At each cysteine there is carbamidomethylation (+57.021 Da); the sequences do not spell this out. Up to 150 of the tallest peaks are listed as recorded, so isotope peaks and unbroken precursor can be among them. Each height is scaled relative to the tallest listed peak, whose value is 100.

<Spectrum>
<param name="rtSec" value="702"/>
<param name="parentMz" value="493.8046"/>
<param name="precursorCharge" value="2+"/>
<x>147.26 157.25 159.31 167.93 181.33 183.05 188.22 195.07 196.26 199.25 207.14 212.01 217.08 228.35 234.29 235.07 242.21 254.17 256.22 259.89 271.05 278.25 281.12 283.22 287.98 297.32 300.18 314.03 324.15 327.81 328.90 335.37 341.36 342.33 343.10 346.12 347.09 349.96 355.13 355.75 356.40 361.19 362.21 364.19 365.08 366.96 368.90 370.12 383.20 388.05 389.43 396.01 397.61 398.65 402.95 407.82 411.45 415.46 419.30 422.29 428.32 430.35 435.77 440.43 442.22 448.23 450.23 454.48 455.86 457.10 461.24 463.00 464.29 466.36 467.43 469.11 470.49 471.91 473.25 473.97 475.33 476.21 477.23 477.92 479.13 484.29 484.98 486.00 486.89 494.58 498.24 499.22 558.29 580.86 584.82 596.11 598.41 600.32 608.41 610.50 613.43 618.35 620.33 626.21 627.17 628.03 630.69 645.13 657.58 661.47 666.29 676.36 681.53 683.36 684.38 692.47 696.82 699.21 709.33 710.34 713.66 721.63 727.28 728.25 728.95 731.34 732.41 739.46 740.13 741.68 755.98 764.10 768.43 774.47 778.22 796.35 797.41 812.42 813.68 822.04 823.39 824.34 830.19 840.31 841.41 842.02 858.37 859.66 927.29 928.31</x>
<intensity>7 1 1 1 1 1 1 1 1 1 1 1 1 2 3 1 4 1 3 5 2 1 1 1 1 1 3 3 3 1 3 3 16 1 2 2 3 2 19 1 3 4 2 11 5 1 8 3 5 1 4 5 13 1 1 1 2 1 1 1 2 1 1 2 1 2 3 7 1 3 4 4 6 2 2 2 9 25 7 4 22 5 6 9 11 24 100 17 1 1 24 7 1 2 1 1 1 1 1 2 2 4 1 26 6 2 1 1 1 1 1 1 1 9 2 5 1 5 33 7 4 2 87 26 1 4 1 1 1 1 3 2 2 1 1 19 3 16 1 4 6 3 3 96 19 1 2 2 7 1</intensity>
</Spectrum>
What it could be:
1. RVIEQTIK (prob. 99%)
PTMs: none; Monoisotopic mass: 985.5920 Da; Intensity explained: 53%; Bond coverage: 6 of 7; Source protein: Acetyl-coenzyme A carboxylase carboxyl transferase subunit beta (accD, A0A2T5IKG7); Observed mass: 985.595 Da
Identified fragments: 361.19: y(3), 618.35: y(5), 731.34: y(6), 256.22: b(2), 368.90: b(3), 498.24: b(4), 626.21: b(5), 727.28: b(6), 364.19: b(6)(2+), 840.31: b(7), 709.33: b(6)-18, 823.39: b(7)-17, 341.36: a(3), 812.42: y(7)-18 or a(7), 484.98: prec-18(2+), 499.22: b(4) iso1, 627.17: b(5) iso1, 728.25: b(6) iso1, 732.41: y(6) iso1, 824.34: b(7)-17 iso1, 841.41: b(7) iso1

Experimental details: The biological source of the sample is Trichococcus patagoniensis. Recorded for this sample: strain: DSM 18806T; material: cells; treatment: growth at 30 °C; extract: French press lysate, in-gel tryptic digest; fraction: gel slice c. The protease used was trypsin. How were the spectra acquired? On LTQ Orbitrap, using CID. Fragment tolerance: 0.5 m/z.